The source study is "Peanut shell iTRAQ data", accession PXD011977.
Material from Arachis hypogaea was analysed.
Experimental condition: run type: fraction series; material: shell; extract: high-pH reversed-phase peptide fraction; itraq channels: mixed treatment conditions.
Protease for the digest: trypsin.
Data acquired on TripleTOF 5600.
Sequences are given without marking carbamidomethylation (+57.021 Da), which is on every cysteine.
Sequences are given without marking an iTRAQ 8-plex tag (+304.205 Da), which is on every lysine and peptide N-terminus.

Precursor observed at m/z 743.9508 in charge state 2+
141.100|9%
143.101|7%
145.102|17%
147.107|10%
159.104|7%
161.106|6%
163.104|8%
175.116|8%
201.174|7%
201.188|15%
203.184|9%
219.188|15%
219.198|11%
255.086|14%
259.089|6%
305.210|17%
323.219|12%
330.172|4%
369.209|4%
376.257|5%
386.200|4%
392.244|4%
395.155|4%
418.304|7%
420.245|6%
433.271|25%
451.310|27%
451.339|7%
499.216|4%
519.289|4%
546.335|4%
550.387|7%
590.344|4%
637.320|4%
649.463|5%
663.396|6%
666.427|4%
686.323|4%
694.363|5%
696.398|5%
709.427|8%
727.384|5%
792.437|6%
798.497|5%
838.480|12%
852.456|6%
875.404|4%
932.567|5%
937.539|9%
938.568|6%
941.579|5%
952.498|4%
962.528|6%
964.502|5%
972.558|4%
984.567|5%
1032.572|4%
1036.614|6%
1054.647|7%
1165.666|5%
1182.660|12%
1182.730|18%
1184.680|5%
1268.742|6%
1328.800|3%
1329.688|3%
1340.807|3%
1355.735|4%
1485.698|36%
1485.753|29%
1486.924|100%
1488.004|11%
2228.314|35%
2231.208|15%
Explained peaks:
y1: 451.310
y2: 550.387
y3: 649.463
y5: 941.579
y6: 1054.647
b1: 433.271
b3: 709.427
b4: 838.480
b5: 937.539
b6: 1036.614
prec: 1486.924
Best candidate: QLYEVVK
Certainty: 90%
Mods: only the fixed ones | Molecular formula: C55[13C]14H115N15[15N]2O18 | Cleavages seen: 6 of 6 | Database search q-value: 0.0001 | Measured neutral mass: 1485.887 Da